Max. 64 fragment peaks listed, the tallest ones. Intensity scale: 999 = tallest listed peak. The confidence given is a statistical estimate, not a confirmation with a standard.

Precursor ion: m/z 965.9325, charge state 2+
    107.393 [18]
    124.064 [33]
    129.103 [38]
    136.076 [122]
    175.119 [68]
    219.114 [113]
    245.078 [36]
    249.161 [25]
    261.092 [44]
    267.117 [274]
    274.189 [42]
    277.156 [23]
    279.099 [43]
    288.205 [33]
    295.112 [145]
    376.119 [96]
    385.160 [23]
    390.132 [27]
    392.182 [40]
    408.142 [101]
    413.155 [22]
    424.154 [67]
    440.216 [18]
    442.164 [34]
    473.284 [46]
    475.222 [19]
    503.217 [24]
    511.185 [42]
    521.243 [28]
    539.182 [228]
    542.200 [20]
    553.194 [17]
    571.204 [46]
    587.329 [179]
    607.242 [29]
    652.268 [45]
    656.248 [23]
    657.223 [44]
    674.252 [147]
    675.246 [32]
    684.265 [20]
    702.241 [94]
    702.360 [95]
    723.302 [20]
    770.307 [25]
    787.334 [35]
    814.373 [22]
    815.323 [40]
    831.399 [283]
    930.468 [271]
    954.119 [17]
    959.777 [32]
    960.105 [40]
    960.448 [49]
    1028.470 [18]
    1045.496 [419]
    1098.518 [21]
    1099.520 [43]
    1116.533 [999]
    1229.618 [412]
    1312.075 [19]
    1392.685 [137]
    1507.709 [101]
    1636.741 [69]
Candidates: {"YMEDYIADVEDNGQLR": 0.99}
Monoisotopic mass: 1929.8415 Da; Precursor mass error: +4.7 ppm; From protein: Metallo-beta-lactamase family protein (DVU_2310, Q729P0); Location: 130-145; Organism: Nitratidesulfovibrio vulgaris; Measured neutral mass: 1929.850 Da
Matched peaks:
y10+	1116.53
y9+	1045.50
y11+	1229.62
y7+	831.40
a2+	267.12
y8+	930.47
b4+	539.18
y5+	587.33
a5+	674.25
b2+	295.11
y12+	1392.69
imm. Y	136.08
EDY internal	408.14
y13+	1507.71
MED internal	376.12
y6+	702.36
b5+	702.24
y14+	1636.74
y1+	175.12
b3+	424.15
y4+	473.28
ME internal	261.09
DY internal	279.10
a4+	511.19
DYI internal	392.18
b6+	815.32
ED internal	245.08
a6+	787.33
y2+	288.21
EDY-H2O internal	390.13
YI-CO internal	249.16
YI internal	277.16
y7-NH3+	814.37
y10-H2O+	1098.52
y9-NH3+	1028.47

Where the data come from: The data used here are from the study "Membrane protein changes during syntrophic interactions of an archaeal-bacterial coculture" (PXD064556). The study's record names Nitratidesulfovibrio vulgaris str. Hildenborough and Methanococcus maripaludis S2. The protease here was trypsin. Instrument and fragmentation method: Orbitrap Exploris 480, HCD.